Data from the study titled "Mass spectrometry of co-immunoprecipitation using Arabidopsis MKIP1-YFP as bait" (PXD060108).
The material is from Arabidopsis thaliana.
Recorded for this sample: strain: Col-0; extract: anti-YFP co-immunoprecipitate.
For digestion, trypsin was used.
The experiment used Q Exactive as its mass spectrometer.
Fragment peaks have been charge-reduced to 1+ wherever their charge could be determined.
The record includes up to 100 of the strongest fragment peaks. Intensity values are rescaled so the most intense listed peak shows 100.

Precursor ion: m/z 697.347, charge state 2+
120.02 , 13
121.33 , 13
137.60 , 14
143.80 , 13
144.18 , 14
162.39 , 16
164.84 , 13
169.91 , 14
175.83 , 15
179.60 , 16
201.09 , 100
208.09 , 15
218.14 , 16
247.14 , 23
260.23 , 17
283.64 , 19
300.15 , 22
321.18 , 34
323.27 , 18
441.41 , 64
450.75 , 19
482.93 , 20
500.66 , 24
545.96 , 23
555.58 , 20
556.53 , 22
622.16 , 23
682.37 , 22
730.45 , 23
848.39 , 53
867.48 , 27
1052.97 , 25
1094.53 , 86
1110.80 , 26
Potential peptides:
  AEVFVEDSPVSSK, probability 90%
PTMs: none; Chemical formula: C61H96N14O23; Calculated monoisotopic mass: 1392.6773 Da; Explained intensity: 33%; Cleavages seen: 4 of 12; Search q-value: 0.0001; Precursor neutral mass: 1392.679 Da
Labelled peaks: [(201.09, "b2"), (300.15, "b3"), (321.18, "y3"), (848.39, "y8"), (1094.53, "y10")]